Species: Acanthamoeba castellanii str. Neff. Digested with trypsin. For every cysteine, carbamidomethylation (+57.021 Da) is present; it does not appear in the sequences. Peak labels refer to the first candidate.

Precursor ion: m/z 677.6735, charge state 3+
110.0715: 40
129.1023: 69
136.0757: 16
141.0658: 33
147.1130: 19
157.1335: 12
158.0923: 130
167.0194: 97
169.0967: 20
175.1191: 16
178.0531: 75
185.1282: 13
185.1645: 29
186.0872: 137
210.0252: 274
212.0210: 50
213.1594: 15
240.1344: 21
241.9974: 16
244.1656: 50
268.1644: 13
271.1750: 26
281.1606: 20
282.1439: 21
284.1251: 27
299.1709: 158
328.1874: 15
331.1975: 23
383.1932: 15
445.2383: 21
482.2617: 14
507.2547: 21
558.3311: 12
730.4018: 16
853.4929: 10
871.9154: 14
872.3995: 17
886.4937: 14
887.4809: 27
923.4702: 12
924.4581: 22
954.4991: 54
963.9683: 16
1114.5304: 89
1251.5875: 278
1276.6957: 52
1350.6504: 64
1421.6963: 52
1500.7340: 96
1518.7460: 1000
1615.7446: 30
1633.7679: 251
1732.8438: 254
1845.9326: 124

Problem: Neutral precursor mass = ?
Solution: With 1.00728 as the proton mass, (m/z − 1.00728) × 3 = 2029.999 Da.

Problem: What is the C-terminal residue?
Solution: K (lysine).

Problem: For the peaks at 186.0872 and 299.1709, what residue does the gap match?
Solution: gap=113.0837; residue=leucine or isoleucine (L/I); residue mass=113.0841

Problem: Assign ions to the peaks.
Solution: Imm-H (110.0715) | y_1-H2O+ (129.1023) | y_1+ (147.1130) | int. AL-CO (157.1335) | a_2+ (158.0923) | int. PA (169.0967) | int. AL (185.1282) | int. LV-CO (185.1645) | b_2+ (186.0872) | int. LV (213.1594) | y_2+ (244.1656) | int. PAV (268.1644) | a_3+ (271.1750) | b_3-H2O+ (281.1606) | b_3-NH3+ (282.1439) | int. DPA (284.1251) | b_3+ (299.1709) | int. LVD (328.1874) | y_3+ (331.1975) | int. VDPA (383.1932) | y_4+ (445.2383) | y_7+ (730.4018) | y_17++ (923.4702) | y_9+ (954.4991) | y_10+ (1114.5304) | y_11+ (1251.5875) | y_12+ (1350.6504) | y_13+ (1421.6963) | y_14-H2O+ (1500.7340) | y_14+ (1518.7460) | y_15+ (1633.7679) | y_16+ (1732.8438) | y_17+ (1845.9326)

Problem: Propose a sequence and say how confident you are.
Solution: NALVDPAVHCSHTAINSPK, 0.99

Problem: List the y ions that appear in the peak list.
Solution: y1, y2, y3, y4, y7, y9, y10, y11, y12, y13, y14, y15, y16 and y17.